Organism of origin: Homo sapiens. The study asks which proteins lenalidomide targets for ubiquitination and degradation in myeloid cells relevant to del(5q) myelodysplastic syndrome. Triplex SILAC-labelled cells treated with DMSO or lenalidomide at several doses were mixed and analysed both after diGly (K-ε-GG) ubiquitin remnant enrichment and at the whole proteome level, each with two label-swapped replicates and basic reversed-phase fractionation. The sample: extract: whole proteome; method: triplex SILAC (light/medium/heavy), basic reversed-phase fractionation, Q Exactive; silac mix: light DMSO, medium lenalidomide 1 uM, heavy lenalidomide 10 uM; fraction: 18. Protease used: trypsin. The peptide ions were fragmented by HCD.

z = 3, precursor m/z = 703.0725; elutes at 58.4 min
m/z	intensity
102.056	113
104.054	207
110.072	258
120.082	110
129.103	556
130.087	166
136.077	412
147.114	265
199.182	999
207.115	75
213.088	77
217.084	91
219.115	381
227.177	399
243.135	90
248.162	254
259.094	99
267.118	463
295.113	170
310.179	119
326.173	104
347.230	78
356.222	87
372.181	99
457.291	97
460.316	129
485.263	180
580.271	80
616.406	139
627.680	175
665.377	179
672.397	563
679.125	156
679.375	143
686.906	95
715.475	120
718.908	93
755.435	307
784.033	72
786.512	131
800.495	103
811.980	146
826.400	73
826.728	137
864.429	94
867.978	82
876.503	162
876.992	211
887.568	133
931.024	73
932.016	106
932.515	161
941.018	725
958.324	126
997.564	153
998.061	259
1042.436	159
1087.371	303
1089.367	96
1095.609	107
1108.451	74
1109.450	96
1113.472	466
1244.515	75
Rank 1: LLEEIHAMKELKPDIVTK, probability 99%
Modified residues: none; Chemical formula: C95H163N23O28S; Mass error: +9.4 ppm; Explained intensity: 60%; Source protein: Serum response factor-binding protein 1 (SRFBP1, Q8NEF9); Residues: 58-75; Residues whose order the peaks leave open: A7-E10, P13-D14
Labelled peaks: 199.182 = a_2, 941.018 = y_16++, 672.397 = y_6, 129.103 = y_1-H2O, 227.177 = b_2, 755.435 = y_13++, 147.114 = y_1, 998.061 = y_17++ M+1, 110.072 = immonium H, 248.162 = y_2, 104.054 = immonium M, 485.263 = b_4, 665.377 = y_17+++, 627.680 = y_16+++, 130.087 = y_1-NH3, 876.503 = y_15++, 932.515 = y_16-NH3++, 997.564 = y_17++, 811.980 = y_14++, 460.316 = y_4, 102.056 = immonium E, 932.016 = y_16-H2O++, 326.173 = internal PDI, 800.495 = y_7, 372.181 = internal LEE, 259.094 = internal EE, 457.291 = y_8++, 686.906 = y_12++, 243.135 = internal LE, 356.222 = b_3, 867.978 = y_15-NH3++, 347.230 = y_3, 213.088 = internal PD